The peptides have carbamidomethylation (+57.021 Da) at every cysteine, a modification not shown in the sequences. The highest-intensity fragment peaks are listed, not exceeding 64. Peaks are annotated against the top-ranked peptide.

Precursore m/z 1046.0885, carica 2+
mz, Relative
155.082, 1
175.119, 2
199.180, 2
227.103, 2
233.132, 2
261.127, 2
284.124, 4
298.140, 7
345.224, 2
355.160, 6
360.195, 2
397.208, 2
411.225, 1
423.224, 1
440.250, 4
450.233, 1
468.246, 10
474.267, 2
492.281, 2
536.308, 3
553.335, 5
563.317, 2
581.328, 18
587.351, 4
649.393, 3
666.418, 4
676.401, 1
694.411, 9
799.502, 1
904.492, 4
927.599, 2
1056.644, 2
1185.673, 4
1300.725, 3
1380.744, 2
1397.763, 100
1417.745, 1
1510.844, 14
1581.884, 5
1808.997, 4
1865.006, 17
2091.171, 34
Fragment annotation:
GP internal 155.082
y1 175.119
a2 199.180
PE internal 227.103
GPE internal 284.124
PEA internal 298.140
y3 345.224
GPEA internal 355.160
LGPE internal 397.208
PEAL internal 411.225
y4 474.267
b5-H2O 492.281
a6 553.335
b6-H2O 563.317
b6 581.328
y5 587.351
a7 666.418
b7-H2O 676.401
b7 694.411
y7 799.502
y16²⁺ 904.492
y8 927.599
y9 1056.644
y10 1185.673
y12-NH3 1380.744
y12 1397.763
y13 1510.844
y14 1581.884
y17 1865.006
precursor 2091.171
Sequence: LLGPEALPDEEKLVLEVAR (prob. 99%)
Mods: none; Theoretical neutral mass: 2090.1623 Da; Error: +0.1 ppm; Explained intensity: 88%; Source protein: A-type ATP synthase subunit A (atpA, A0A060HN08)

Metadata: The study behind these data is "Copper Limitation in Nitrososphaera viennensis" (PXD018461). Sample from Nitrososphaera viennensis EN76. For digestion, trypsin was used. Source instrument: Q Exactive Plus. Peaks come from MaxQuant's processed lists, in which most multiply charged fragments are given as 1+.